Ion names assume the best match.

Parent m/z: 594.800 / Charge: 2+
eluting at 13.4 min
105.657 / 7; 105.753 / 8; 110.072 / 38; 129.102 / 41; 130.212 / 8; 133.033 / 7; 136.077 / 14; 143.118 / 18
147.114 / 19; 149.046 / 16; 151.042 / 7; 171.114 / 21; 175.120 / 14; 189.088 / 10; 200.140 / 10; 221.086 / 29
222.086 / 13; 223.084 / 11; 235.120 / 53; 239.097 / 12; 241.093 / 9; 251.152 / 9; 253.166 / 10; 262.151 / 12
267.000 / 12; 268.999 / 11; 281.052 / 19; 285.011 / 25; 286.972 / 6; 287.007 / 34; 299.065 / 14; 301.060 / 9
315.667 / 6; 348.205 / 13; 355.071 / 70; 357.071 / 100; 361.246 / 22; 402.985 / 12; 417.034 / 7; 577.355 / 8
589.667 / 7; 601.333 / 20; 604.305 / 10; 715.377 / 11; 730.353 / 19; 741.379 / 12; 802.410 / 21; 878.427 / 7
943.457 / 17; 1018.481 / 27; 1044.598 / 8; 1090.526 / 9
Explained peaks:
* 175.120 = y1 +R
* 262.151 = y2 +S
* 601.333 = y5 +PIE
* 715.377 = y6 +N
* 802.410 = y7 +S
* 1018.481 = y9 +SE
* 171.114 = b2 +VA
* 143.118 = a2
Call: VASESNPIESR - confident, 99%
Modified residues: none
Theoretical neutral mass: 1187.5782 Da
Matched intensity: 16%
Bonds covered: 6 of 10
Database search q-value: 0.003
From protein: Heme A synthase COX15 (COX15, P40086)
Neutral mass: 1187.585 Da

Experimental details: This one is from Saccharomyces cerevisiae. Protein digestion was performed with trypsin. The spectra were recorded with HCD fragmentation.